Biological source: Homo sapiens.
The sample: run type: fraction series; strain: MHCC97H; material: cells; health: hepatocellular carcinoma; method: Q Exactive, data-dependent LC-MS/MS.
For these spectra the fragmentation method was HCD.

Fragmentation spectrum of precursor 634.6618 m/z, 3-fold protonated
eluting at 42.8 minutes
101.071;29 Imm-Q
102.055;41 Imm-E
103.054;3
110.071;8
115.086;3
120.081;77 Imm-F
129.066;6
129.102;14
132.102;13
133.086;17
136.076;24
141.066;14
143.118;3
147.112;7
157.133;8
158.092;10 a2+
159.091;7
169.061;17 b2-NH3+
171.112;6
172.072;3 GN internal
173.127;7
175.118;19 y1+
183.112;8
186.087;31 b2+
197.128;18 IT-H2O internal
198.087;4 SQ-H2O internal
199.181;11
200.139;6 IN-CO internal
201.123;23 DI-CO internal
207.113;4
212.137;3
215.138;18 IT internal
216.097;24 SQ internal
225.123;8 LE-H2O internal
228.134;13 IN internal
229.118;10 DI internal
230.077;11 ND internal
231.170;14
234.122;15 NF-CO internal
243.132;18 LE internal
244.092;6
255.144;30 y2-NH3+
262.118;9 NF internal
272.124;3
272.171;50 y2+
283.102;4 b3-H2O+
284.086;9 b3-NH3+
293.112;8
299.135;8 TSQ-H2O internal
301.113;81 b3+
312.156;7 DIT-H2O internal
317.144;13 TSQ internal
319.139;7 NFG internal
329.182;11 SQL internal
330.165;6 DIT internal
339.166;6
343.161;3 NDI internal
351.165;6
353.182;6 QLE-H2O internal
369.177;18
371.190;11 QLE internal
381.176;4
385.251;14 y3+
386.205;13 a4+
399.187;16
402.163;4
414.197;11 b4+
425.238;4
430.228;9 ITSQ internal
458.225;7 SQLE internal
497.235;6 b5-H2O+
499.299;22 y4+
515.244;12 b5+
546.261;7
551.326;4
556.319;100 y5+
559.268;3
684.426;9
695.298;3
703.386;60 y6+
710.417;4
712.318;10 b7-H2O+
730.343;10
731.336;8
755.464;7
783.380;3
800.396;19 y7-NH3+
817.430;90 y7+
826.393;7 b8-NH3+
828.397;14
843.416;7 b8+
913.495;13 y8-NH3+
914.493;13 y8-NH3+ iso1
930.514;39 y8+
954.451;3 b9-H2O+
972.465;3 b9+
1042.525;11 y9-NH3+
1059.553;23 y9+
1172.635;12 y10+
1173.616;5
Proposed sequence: ANDITSQLEINFGNLPR, high
Chemical formula: C82H132N24O28 | Calculated mass: 1900.9643 Da | Mass error: -0.4 ppm | Backbone bonds with an ion: 14 of 16 | Species: Homo sapiens | Residues the ladder does not order: A1-N2, S6-Q7